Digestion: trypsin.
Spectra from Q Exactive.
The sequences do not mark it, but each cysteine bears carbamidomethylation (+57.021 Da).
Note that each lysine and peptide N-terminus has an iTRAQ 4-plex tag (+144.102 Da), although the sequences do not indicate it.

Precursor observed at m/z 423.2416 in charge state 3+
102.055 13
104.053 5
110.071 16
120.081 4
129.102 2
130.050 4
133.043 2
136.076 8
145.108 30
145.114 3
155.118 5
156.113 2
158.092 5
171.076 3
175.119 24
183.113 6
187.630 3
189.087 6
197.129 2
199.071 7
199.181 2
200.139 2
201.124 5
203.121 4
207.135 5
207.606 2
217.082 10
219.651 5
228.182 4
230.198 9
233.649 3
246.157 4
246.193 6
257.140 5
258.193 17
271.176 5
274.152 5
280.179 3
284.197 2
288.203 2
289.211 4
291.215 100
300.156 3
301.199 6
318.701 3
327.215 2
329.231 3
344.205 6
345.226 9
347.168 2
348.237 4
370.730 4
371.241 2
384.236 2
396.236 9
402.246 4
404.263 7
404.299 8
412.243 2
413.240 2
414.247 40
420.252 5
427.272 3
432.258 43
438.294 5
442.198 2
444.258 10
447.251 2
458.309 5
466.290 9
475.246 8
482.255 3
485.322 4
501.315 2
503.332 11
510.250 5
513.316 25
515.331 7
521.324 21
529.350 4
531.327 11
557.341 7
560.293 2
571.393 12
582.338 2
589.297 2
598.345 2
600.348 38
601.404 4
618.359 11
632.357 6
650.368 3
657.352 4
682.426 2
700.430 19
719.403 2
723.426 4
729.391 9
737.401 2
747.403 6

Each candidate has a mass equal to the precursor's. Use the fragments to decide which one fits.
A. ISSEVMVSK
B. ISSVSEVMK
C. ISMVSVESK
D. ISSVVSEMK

Select B (ISSVSEVMK). Tally of matched b and y ions: 4 for A, 10 for B, 3 for C and 6 for D.

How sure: secure, 99%
Annotated peaks:
m/z 291.215: y1+
m/z 521.324: y3+
m/z 650.368: y4+
m/z 737.401: y5+
m/z 258.193: b1+
m/z 345.226: b2+
m/z 432.258: b3+
m/z 531.327: b4+
m/z 618.359: b5+
m/z 747.403: b6+
m/z 203.121: y2-NH3++
m/z 632.357: y4-H2O+
m/z 327.215: b2-H2O+
m/z 414.247: b3-H2O+
m/z 513.316: b4-H2O+
m/z 600.348: b5-H2O+
m/z 729.391: b6-H2O+
m/z 230.198: a1+
m/z 404.263: a3+
m/z 503.332: a4+
m/z 719.403: a6+
m/z 189.087: int SE-CO
m/z 199.071: int SE-H2O
m/z 217.082: int SE
m/z 102.055: imm. E
m/z 104.053: imm. M
m/z 145.108: intact tag